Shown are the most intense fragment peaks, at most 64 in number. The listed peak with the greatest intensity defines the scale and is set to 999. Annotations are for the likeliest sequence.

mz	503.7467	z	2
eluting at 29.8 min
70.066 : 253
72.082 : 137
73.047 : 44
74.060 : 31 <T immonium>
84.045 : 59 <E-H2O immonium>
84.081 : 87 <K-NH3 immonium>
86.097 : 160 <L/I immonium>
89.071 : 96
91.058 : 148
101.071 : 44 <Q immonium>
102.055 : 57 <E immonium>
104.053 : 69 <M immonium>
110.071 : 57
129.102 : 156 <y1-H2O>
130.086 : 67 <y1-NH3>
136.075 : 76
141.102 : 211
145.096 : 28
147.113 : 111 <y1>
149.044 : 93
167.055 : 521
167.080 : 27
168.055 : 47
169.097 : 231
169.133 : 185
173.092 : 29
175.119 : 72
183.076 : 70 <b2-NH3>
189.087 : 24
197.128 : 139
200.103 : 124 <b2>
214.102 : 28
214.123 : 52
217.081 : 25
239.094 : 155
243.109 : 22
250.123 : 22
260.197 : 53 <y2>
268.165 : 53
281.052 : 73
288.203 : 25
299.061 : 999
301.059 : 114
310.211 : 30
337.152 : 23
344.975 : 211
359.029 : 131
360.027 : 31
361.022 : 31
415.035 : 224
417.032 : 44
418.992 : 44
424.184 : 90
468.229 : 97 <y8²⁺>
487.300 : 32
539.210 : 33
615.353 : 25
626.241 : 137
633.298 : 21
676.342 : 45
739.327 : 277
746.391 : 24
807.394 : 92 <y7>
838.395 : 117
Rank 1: AQMTADEIK (confidence 90%)
Modifications: none | Chemical formula: C41H71N11O16S | Precursor mass error: -1.2 ppm | Order not shown by the fragments: M3-E7

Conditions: Proteolytic enzyme: trypsin. Acquisition details: instrument Q Exactive HF, fragmentation HCD.